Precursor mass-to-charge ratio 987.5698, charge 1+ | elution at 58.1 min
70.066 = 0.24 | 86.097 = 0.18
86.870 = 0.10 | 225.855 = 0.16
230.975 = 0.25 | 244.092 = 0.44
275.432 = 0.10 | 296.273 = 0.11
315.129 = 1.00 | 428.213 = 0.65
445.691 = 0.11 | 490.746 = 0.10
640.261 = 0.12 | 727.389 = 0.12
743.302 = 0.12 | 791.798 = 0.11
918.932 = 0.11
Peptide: NEALITTIL (90%)
Mods: none
Bond coverage: 3 of 8
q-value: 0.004
Neutral mass: 986.563 Da
Stretches of unproven order: N1-E2, I5-L9
Assignments:
- b2, 244.092
- b3, 315.129
- b4, 428.213
- L/I immonium, 86.097

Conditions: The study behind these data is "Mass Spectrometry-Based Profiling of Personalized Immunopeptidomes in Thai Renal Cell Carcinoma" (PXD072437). Sample species: Homo sapiens. The sample: material: kidney tumour tissue; clinical group: renal cell carcinoma; extract: HLA class I immunopeptides (W6/32 immunoprecipitation); fraction: 8. Digestion protocol: none (no protease). The measurements were made on Q Exactive HF.